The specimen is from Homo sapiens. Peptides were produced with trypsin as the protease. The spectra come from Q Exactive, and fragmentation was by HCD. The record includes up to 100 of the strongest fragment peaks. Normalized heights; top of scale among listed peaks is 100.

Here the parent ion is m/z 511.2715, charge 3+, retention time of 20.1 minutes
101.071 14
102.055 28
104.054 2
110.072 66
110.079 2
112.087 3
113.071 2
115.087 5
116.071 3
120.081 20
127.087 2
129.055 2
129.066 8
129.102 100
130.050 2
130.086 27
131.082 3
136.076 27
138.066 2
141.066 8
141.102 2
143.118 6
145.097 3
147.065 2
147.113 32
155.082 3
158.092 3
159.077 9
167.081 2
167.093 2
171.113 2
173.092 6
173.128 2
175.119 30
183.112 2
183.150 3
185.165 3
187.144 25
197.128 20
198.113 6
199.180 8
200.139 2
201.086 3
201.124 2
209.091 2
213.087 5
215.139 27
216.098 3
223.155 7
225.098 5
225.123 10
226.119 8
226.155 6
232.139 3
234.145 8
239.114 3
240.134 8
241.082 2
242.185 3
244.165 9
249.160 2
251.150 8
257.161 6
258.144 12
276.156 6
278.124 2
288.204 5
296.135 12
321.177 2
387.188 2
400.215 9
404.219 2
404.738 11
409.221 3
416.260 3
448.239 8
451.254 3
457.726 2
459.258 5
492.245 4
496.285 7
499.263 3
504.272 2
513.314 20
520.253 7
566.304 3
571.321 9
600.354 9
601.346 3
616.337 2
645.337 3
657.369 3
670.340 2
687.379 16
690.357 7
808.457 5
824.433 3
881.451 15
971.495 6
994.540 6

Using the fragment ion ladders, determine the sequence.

Precursor neutral mass is 1530.793 Da (m/z 511.2715, charge state 3+).

y ladder (C-terminus first), start = water + proton (19.018):
y1 175.119: +156.101 = R
y2 288.204: +113.085 = L/I
y3 416.260: +128.056 = Q
y4 513.314: +97.054 = P
y5 600.354: +87.040 = S
y6 687.379: +87.025 = S
y7 824.433: +137.054 = H
y8 881.451: +57.018 = G
y9 994.540: +113.089 = L/I
Subtract the last y ion from the whole peptide (MH+): 537.26 = an open gap

Result: [537.26]LGHSSPQLR, incomplete where a mass is shown. L = Leu or Ile.

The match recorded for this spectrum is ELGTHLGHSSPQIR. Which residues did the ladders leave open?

537.26 Da is ELGTH, whose residues add up to 537.255.
The peptide's calculated mass is 1530.790 Da.

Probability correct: 0.99
Peak annotations: y1 175.119 | y2 288.204 | y3 416.260 | y4 513.314 | y4^2+ 257.161 | y5 600.354 | y6 687.379 | y7 824.433 | y8 881.451 | y9 994.540 | y10^2+ 566.304 | y12^2+ 645.337 | y1-NH3 158.092 | y4-NH3 496.285 | y6-NH3 670.340 | b2-H2O 225.123 | b5-H2O 520.253 | b7-H2O 690.357 | b9-H2O^2+ 457.726 | a1 102.055 | a2 215.139 | int(GTH-H2O) 278.124 | int(GTH) 296.135 | int(LGTH) 409.221 | immonium Q 101.071 | immonium H 110.072 | immonium R-NH3 112.087